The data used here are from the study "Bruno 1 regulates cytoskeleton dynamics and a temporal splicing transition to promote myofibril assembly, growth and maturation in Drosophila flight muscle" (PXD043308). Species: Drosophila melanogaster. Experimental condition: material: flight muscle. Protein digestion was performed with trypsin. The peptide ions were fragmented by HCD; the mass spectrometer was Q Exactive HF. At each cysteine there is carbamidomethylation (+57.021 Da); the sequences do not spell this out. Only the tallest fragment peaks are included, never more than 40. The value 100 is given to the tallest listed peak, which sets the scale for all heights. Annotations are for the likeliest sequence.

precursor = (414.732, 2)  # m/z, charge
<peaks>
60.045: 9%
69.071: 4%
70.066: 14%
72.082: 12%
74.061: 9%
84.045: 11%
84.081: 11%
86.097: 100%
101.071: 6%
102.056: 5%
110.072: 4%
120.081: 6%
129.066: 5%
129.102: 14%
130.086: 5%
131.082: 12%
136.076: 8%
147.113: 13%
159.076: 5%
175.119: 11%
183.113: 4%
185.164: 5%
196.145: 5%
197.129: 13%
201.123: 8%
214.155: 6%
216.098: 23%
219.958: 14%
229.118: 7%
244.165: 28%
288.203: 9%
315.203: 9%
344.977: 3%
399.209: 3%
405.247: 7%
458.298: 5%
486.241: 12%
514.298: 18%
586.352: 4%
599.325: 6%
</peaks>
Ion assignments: 86.097 [immonium L/I], 216.098 [b2], 514.298 [y4], 70.066 [immonium P], 197.129 [VP internal], 72.082 [immonium V], 175.119 [y1], 84.045 [immonium E-H2O], 74.061 [a1], 288.203 [y2], 102.056 [immonium E]
Rank 1: TNVPEIR
Reliability: good, 95%
Other possibilities: none
Modified residues: none | Calculated mass: 827.4501 Da | Matched intensity: 50% | Bond coverage: 4 of 6 | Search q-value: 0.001 | Residues whose order the peaks leave open: T1-N2, P4-E5